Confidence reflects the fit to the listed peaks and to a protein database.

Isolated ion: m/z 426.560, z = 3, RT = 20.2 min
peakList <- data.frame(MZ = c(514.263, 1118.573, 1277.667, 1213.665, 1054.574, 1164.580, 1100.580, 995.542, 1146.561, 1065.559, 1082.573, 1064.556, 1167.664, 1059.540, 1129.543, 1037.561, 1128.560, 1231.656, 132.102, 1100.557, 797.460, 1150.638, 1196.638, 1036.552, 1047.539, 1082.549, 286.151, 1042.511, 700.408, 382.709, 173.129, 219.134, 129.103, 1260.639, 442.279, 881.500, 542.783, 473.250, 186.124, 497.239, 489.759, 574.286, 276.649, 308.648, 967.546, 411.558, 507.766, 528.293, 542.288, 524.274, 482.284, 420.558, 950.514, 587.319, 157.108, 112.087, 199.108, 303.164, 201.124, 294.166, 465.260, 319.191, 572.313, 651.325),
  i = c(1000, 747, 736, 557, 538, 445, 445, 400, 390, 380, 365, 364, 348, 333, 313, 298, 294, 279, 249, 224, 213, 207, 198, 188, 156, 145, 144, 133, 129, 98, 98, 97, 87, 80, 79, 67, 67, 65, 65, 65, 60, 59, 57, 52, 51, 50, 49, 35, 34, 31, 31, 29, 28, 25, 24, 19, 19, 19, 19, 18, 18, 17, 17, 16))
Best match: REIDKRM[+15.9949]NSI
Probability: 60%
Could also be: REIDKRM[+15.9949]NSL 40%
These differ only by I and L, which have the same mass.
Measured neutral mass: 1276.658 Da
Ion assignments for the leading candidate: imm(R-NH3) at 112.087 | y1 at 132.102 | y2-H2O at 201.124 | y2 at 219.134 | b2 at 286.151 | y6^2 at 382.709 | precursor-H2O^3 at 420.558 | b7^2 at 473.250 | b4-NH3 at 497.239 | b4 at 514.263 | y5-CH4SO at 572.313 | y6-CH4SO at 700.408 | b7-CH4SO at 881.500 | b8-CH4SO at 995.542 | b8-NH3 at 1042.511 | b8 at 1059.540 | b9-CH4SO at 1082.573 | a9 at 1118.573 | b9-H2O at 1128.560 | b9-NH3 at 1129.543 | b9 at 1146.561 | precursor at 1277.667

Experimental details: Species: Homo sapiens. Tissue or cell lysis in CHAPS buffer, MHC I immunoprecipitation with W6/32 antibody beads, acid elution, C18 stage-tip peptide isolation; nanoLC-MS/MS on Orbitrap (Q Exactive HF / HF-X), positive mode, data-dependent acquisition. Prep note: protease digestion skipped.